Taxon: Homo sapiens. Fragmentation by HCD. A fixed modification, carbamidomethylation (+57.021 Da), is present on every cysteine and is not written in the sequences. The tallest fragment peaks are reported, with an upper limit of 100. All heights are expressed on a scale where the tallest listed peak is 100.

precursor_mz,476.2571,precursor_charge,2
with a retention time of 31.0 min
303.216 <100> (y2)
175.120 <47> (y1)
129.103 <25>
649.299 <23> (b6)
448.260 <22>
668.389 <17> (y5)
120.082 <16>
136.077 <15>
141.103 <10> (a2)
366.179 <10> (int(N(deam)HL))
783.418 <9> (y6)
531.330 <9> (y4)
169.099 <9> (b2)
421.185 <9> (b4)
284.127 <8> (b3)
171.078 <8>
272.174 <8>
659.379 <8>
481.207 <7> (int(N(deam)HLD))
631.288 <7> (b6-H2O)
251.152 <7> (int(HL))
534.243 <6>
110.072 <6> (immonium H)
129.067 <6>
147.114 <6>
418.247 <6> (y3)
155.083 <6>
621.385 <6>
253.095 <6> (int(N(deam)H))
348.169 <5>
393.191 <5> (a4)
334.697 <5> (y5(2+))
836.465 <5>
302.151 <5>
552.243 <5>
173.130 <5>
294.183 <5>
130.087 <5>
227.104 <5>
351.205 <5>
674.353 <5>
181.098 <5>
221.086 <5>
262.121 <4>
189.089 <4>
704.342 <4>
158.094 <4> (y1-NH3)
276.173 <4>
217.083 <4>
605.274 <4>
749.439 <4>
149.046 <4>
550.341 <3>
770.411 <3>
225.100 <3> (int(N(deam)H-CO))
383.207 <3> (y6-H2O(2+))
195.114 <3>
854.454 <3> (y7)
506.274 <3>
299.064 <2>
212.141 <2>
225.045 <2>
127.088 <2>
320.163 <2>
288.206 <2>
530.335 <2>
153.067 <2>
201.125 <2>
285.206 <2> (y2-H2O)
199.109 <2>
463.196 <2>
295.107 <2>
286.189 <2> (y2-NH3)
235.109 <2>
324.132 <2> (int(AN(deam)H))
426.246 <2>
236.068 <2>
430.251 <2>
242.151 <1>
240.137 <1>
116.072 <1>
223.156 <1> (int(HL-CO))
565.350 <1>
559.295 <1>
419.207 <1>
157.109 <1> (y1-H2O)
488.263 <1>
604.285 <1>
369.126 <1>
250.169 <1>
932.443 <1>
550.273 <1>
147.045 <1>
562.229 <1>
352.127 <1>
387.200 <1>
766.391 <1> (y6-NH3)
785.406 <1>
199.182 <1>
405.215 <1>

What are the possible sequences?
1) PAN(deam)HLDKR, near certain, 99%